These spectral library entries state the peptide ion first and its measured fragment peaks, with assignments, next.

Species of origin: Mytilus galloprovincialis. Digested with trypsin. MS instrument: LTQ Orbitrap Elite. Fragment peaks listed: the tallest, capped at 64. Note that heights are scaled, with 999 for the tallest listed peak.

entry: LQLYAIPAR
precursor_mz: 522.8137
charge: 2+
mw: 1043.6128
mz_values: [101.071, 110.071, 112.087, 120.080, 129.102, 129.131, 131.118, 131.138, 136.076, 141.103, 157.133, 169.097, 169.134, 175.119, 185.129, 196.145, 197.129, 208.097, 211.144, 214.155, 224.139, 225.123, 229.130, 235.108, 242.150, 249.160, 277.155, 283.176, 320.566, 326.182, 343.209, 348.191, 371.239, 388.188, 435.330, 456.294, 488.243, 507.103, 517.309, 527.331, 568.342, 595.400, 613.851, 619.099, 633.815, 658.810, 690.394, 758.903, 763.721, 802.816, 803.477, 820.998, 853.774, 882.882, 914.507, 919.612, 931.534, 946.473, 973.309, 976.756, 997.090, 1005.060, 1037.224, 1051.829]
intensity_values: [84, 105, 68, 175, 89, 109, 959, 111, 448, 105, 87, 221, 83, 602, 73, 205, 196, 204, 96, 160, 74, 364, 250, 176, 616, 332, 547, 97, 77, 999, 664, 338, 185, 114, 68, 334, 66, 70, 72, 665, 124, 81, 77, 75, 70, 78, 883, 124, 83, 89, 895, 93, 85, 107, 130, 100, 188, 90, 97, 74, 92, 102, 93, 90]
label: ["immonium Q", null, "immonium R-17", null, null, null, null, null, "immonium Y", "int PA-28", "int AI-28", "int PA", null, "y1", "int AI", null, null, null, "int IP", "a2", "b2-18", "b2-17", "y2-17", "int YA", "b2", "int LY-28", "int LY", null, null, "y3-17", "y3", "int LYA", null, null, null, "y4", null, null, null, "y5", null, null, null, null, null, null, "y6", null, null, null, "y7", null, null, null, "y8-17", null, "y8", null, null, null, null, null, null, null]
Confidence in the match: very high